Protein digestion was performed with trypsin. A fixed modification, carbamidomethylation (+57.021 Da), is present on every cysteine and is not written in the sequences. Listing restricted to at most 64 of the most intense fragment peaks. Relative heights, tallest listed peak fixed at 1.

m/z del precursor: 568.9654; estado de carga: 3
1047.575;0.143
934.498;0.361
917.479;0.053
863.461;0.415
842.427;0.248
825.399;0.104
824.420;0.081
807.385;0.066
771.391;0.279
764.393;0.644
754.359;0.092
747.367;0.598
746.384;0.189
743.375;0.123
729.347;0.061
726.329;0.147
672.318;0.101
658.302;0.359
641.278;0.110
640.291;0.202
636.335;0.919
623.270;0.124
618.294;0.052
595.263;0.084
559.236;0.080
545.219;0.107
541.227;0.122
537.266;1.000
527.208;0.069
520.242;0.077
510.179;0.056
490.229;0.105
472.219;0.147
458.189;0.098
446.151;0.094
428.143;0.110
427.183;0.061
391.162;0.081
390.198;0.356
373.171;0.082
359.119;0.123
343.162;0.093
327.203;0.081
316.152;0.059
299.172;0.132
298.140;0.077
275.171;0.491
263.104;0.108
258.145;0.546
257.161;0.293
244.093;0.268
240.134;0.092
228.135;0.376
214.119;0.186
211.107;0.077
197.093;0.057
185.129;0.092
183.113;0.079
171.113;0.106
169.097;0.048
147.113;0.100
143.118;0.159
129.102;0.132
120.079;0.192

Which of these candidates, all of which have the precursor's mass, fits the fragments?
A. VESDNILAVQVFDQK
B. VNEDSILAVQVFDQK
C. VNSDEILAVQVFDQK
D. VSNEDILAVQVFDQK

B
How many b and y ions match? 14 for A, 17 for B, 15 for C and 13 for D.

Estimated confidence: very high, 99%
Assignments: y4 (537.266); y5 (636.335); y6 (764.393); y6-NH3 (747.367); y2-NH3 (258.145); y2 (275.171); y7 (863.461); int. VQ (228.135); y8 (934.498); b6 (658.302); y3 (390.198); y2-H2O (257.161); b7 (771.391); int. NE (244.093); b8 (842.427); b6-H2O (640.291); imm. F (120.079); y13(2+) (746.384); b2 (214.119); int. AV-CO (143.118); y9 (1047.575); y1-H2O (129.102); int. AVQ (299.172); int. NED (359.119); b6-NH3 (641.278); int. FD (263.104); b5 (545.219); int. AV (171.113); int. QVFD (490.229); b8-NH3 (825.399); y1 (147.113); b4 (458.189); int. NEDS (446.151); b3 (343.162); b7-NH3 (754.359); int. LA (185.129); y3-NH3 (373.171); b8-H2O (824.420); int. VQV (327.203); int. FDQ (391.162); int. DSI-H2O (298.140); y4-NH3 (520.242); b5-H2O (527.208); int. DSI (316.152); b2-NH3 (197.093); y8-NH3 (917.479)